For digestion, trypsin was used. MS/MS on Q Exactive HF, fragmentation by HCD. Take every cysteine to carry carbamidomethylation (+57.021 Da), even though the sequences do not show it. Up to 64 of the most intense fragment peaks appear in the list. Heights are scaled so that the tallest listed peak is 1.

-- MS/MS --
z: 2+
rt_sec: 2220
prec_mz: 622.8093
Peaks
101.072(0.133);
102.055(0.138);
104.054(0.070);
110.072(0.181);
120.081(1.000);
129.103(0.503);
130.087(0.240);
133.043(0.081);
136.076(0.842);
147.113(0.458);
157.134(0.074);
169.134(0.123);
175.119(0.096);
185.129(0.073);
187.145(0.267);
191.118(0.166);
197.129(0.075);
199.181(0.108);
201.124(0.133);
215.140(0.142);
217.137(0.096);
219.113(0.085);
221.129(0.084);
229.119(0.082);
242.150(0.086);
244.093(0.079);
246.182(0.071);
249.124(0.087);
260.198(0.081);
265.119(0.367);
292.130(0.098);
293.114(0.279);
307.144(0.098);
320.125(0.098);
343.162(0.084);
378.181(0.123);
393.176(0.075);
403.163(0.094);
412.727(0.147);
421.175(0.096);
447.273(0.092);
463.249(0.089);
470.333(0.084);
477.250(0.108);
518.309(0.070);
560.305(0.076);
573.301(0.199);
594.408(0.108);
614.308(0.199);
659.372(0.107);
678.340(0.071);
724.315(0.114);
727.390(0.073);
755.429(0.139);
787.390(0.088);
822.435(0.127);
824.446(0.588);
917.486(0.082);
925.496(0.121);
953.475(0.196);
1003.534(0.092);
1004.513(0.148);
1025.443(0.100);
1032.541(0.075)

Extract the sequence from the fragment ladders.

The 2+ precursor at m/z 622.8093 corresponds to a neutral mass of 1243.604 Da.

Starting from water plus a proton (19.018), the y series reads from the C-terminus:
y1 147.113: +128.095 = K
y2 307.144: +160.031 = C(+57.02)
y3 378.181: +71.037 = A
y4 477.250: +99.069 = V
y5 614.308: +137.058 = H
y6 727.390: +113.082 = L/I
y7 824.446: +97.056 = P
y8 925.496: +101.050 = T
From the final y ion to the whole peptide (MH+): 319.12 = unidentified residues

b ladder as read from the N-terminus, with a proton (1.007) as the base:
b 320.125: +319.118 = unidentified residues
b 421.175: +101.050 = T

Together the steps give [gap 319.118]TPLHVACK, with each open stretch written as its mass. Mass does not tell L from I, so L stands for either.

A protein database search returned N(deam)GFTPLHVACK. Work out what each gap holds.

- N(deam)GF: calculated 319.117, observed 319.118
Its calculated mass is 1243.602 Da, and the precursor gives 1243.604.

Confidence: very strong, 98%
Fragment assignments: imm H at 110.072; imm F at 120.081; y1-H2O at 129.103; y1-NH3 at 130.087; imm C(cam) at 133.043; y1 at 147.113; a3 at 292.130; y2 at 307.144; b3 at 320.125; y3 at 378.181; a4 at 393.176; b4-H2O at 403.163; y7++ at 412.727; b4 at 421.175; int PLHV at 447.273; y8++ at 463.249; y4 at 477.250; int PLHVA at 518.309; y5 at 614.308; int PLHVAC at 678.340; y6 at 727.390; y7 at 824.446; y8 at 925.496